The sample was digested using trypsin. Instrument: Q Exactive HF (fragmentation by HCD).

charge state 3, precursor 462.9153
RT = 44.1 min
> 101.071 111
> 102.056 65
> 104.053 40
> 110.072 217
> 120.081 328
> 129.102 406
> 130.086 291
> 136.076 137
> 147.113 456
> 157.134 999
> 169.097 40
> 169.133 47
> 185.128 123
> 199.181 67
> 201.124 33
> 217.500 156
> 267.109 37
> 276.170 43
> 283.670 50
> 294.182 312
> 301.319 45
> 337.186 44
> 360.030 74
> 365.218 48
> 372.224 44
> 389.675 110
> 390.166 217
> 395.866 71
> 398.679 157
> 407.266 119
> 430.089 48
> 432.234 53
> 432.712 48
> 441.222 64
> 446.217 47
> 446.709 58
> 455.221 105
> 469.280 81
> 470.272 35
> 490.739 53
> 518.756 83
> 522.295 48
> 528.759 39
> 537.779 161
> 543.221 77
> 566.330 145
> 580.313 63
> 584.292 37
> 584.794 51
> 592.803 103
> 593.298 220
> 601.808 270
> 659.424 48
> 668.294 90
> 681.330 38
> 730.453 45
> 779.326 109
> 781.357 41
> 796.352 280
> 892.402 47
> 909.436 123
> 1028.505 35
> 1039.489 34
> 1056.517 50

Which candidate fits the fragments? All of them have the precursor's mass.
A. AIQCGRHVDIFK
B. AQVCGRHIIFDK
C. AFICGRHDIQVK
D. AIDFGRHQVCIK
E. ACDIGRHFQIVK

Chosen: A (AIQCGRHVDIFK).

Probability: 0.99
What each peak is:
- 101.071: imm. Q
- 110.072: imm. H
- 120.081: imm. F
- 129.102: y1-H2O
- 130.086: y1-NH3
- 147.113: y1
- 157.134: a2
- 185.128: b2
- 276.170: y2-H2O
- 294.182: y2
- 407.266: y3
- 490.739: b9^2+
- 522.295: y4
- 537.779: y9^2+
- 592.803: y10-H2O^2+
- 593.298: y10-NH3^2+
- 601.808: y10^2+